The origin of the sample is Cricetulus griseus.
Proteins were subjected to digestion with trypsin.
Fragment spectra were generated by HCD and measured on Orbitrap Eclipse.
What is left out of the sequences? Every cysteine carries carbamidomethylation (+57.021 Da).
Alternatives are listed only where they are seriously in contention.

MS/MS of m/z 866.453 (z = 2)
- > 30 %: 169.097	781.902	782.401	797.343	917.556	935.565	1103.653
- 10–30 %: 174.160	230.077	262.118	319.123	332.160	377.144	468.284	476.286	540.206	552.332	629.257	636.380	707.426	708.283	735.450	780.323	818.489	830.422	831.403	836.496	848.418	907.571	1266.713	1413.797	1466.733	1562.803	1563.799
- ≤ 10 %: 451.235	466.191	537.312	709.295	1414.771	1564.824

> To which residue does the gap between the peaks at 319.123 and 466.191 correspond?
It works out to 147.068, which fits phenylalanine (F) (residue mass 147.068).

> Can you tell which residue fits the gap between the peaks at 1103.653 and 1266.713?
Spacing 163.060 -> tyrosine (Y), residue mass 163.063.

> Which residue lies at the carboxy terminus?
A = alanine.

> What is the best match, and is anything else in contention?
KVTHAVVTVPAYFNDA
Conf.: near certain

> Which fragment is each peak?
y3+ 319.123; y4+ 466.191; y5+ 629.257; y7+ 797.343; b5+ 537.312; b6+ 636.380; b7+ 735.450; b8+ 836.496; b9+ 935.565; b9++ 468.284; b11+ 1103.653; b11++ 552.332; b12+ 1266.713; b13+ 1413.797; y7-NH3+ 780.323; b8-H2O+ 818.489; b9-H2O+ 917.556; a9+ 907.571; int. PA 169.097; int. ND 230.077; int. FN 262.118; int. PAY 332.160; int. FND 377.144; int. YFND 540.206

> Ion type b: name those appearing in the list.
b5, b6, b7, b8, b9, b11, b12 and b13.